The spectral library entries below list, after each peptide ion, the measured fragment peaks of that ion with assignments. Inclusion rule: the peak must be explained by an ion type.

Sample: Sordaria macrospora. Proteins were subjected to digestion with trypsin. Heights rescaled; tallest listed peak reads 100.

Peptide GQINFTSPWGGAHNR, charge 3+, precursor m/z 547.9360
(120.08, 19%) "immonium F",
(169.06, 20%) "b2-NH3",
(171.08, 3%) "internal TS-H2O",
(175.12, 9%) "y1",
(186.09, 45%) "b2",
(189.09, 2%) "internal TS",
(228.13, 9%) "internal IN",
(234.12, 11%) "internal NF-CO",
(256.15, 4%) "internal PW-CO",
(262.12, 9%) "internal NF",
(284.14, 5%) "internal PW",
(289.16, 4%) "y2",
(299.17, 3%) "b3",
(306.16, 1%) "y6²⁺",
(390.68, 1%) "y7-NH3²⁺",
(396.19, 2%) "b4-NH3",
(399.20, 3%) "y7²⁺",
(426.22, 6%) "y3",
(482.23, 2%) "y9-H2O²⁺",
(491.23, 8%) "y9²⁺",
(497.25, 5%) "y4",
(554.28, 10%) "y5",
(594.28, 2%) "y6-NH3",
(606.29, 1%) "y11-H2O²⁺",
(611.30, 35%) "y6",
(615.29, 1%) "y11²⁺",
(780.35, 5%) "y7-NH3",
(797.38, 22%) "y7",
(877.40, 4%) "y8-NH3",
(894.43, 100%) "y8",
(963.45, 1%) "y9-H2O",
(964.44, 1%) "y9-NH3",
(981.47, 29%) "y9",
(1082.51, 15%) "y10",
(1229.57, 4%) "y11"
How sure: secure